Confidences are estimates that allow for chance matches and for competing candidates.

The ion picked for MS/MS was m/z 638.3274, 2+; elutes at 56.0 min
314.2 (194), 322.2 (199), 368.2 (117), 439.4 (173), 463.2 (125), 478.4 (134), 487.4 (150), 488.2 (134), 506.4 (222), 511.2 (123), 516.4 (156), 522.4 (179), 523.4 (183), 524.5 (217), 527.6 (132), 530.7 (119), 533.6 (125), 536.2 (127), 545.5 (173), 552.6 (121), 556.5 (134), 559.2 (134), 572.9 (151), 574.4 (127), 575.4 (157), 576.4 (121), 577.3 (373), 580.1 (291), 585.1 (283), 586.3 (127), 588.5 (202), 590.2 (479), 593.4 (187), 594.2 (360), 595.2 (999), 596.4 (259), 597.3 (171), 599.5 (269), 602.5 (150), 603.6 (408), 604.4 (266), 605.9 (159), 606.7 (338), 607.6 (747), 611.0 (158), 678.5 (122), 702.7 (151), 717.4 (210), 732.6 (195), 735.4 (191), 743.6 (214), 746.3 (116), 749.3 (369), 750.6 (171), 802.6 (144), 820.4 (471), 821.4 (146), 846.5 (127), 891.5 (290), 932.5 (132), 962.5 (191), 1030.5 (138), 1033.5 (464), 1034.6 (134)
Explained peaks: 820.4 is y8, 1033.5 is y11, 577.3 is y5, 749.3 is y7, 891.5 is y9, 506.4 is y4, 314.2 is b3, 962.5 is y10, 821.4 is y8 isotope, 1030.5 is b11, 1034.6 is y11 isotope, 678.5 is y6, 368.2 is b4-NH3
Candidate: AK(carb)AAAAATAMEAR (low); else (carb)-AKAAAAATAMEAR (very low)
Too few site-determining ions to place the modification firmly.
Observed mass: 1274.640 Da

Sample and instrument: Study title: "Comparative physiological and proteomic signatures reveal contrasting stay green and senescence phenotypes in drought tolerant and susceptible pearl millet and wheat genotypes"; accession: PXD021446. Species in the dataset: Triticum aestivum and [Pennisetum] glaucum subsp. monodii. Sample conditions: extract: total protein, SDS-PAGE pre-fractionated, in-gel tryptic digest. The peptides come from proteins digested with trypsin. Instrument: LTQ Orbitrap Elite; fragmentation: CID. Expect fragment mass errors of up to 0.5 m/z.